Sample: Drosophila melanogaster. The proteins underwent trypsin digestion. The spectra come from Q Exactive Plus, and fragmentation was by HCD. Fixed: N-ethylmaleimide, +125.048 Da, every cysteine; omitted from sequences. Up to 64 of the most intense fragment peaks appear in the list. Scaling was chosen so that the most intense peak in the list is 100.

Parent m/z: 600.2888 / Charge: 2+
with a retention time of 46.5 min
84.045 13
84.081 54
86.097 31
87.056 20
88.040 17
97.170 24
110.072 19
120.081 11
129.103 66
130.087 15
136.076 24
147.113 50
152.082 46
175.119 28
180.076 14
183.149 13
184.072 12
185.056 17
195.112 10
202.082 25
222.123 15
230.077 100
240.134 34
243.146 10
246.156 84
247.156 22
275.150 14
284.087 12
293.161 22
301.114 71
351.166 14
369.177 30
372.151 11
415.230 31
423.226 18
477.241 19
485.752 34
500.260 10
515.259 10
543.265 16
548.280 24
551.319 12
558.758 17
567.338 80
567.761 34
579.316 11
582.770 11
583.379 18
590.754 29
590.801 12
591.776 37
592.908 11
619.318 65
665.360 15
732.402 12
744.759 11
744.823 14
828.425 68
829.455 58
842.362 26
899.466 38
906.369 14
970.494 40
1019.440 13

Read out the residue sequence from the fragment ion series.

The precursor's neutral mass is 1198.563 Da, given m/z 600.2888 and charge 2+.

For the y series, read from the C-terminus and start from water plus a proton (19.018):
y1 147.113: +128.095 = K
y3 423.226: +276.113 = possibly E + F (order not shown)
y4 551.319: +128.093 = K
y5 665.360: +114.041 = N
y6 828.425: +163.065 = Y
y7 899.466: +71.041 = A
y8 970.494: +71.028 = A
The last y ion falls 229.08 short of MH+, which corresponds to possibly D + N (order not shown)

b ladder (N-terminus first), start = proton (1.007):
b2 230.077: +229.070 = possibly D + N (order not shown)
b3 301.114: +71.037 = A
b4 372.151: +71.037 = A

These steps get as far as [gap 229.070]AAYNK[gap 276.113]K, leaving the gaps open.

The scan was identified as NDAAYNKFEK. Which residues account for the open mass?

229.070 Da is ND, whose residues add up to 229.070.
276.113 Da is FE, whose residues add up to 276.111.
The whole peptide comes to 1198.562 Da, against 1198.563 measured.

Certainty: very high
Interpreted peaks: {"y1 +K": 147.113, "y3 +FE": 423.226, "y4 +K": 551.319, "y5 +N": 665.360, "y6 +Y": 828.425, "y7 +A": 899.466, "y8 +A": 970.494, "y8²⁺": 485.752, "y9²⁺ +D": 543.265, "b2 +ND": 230.077, "b3 +A": 301.114, "b4 +A": 372.151, "y1-H2O": 129.103, "y1-NH3": 130.087, "y8-NH3²⁺": 477.241, "b3-NH3": 284.087, "a1": 87.056, "a2": 202.082, "p-NH3²⁺": 591.776, "immonium E-H2O": 84.045, "immonium K-NH3": 84.081, "immonium D": 88.040, "immonium F": 120.081, "immonium Y": 136.076}